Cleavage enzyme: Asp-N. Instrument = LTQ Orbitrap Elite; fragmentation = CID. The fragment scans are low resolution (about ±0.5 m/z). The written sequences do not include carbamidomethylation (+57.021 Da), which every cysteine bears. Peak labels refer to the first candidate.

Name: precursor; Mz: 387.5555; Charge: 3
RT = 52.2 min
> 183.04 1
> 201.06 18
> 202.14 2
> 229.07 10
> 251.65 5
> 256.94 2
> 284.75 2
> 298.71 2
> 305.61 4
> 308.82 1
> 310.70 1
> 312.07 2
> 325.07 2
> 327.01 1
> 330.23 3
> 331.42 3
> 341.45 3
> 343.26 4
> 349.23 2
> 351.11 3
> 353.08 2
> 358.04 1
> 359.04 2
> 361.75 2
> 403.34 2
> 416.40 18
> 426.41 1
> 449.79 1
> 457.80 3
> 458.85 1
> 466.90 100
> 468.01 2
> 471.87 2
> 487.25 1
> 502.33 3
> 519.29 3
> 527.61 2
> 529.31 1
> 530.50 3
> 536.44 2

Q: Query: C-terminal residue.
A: The residue is alanine (A).

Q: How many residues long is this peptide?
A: A total of 11 residues.

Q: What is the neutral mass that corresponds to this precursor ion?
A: 1159.645 Da, obtained as 3 × (m/z − 1.00728).

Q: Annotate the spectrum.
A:
| m/z | ion |
|---|---|
| 403.34 | y4 |
| 502.33 | y5 +V |
| 416.40 | y8 2+ +VTE |
| 466.90 | y9 2+ +T |
| 229.07 | b2 +DL |
| 530.50 | b5 +TVT |
| 536.44 | b10 2+ |
| 201.06 | a2 or y2-NH3 |

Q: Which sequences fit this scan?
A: DLTVTEVGKKA
Probability: 99%